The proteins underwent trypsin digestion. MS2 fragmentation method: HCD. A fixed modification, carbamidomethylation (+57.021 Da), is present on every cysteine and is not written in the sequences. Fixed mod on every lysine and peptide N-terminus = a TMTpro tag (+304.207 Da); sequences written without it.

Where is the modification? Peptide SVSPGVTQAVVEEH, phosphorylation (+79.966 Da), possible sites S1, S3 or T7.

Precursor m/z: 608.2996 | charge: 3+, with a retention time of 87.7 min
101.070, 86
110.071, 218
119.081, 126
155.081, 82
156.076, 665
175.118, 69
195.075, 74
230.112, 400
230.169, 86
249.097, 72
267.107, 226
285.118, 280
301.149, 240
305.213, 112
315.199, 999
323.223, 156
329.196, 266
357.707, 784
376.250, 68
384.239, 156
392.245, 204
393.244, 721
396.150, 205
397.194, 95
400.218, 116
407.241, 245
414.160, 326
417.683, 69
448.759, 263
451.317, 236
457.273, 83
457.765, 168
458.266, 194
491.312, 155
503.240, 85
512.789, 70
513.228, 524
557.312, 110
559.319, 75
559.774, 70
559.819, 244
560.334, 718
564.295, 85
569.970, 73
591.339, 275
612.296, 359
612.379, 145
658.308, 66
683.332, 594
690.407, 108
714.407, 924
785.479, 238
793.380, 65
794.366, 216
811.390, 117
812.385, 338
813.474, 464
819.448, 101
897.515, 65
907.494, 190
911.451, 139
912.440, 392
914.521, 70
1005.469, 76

site: S3 | peptide: SVS[+79.9663]PGVTQAVVEEH. Judged by b1+ at 392.245 and b2+ at 491.312, the fit is to S3 and not to S1. The observation of b5+ at 812.385, b6+ at 911.451 and y8+ at 912.440 is consistent with S3 and inconsistent with T7.

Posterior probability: 99%
Fragment ions: 714.41 b5-H3PO4+, 560.33 b3-H3PO4+, 156.08 y1+, 683.33 y6+, 513.23 y4+, 813.47 b6-H3PO4+, 230.11 TQ internal, 912.44 y8+, 612.30 y5+, 812.39 b5+, 414.16 y3+, 285.12 y2+, 301.15 TQA internal, 267.11 y2-H2O+, 110.07 immonium H, 794.37 b5-H2O+, 396.15 y3-H2O+, 392.25 b1+, 491.31 b2+, 911.45 b6+, 811.39 y7+, 400.22 VTQA internal, 305.21 tag ion, 397.19 y7-H2O++, 101.07 immonium Q, 155.08 PG internal, 914.52 b7-H3PO4+, 658.31 b3+, 793.38 y7-H2O+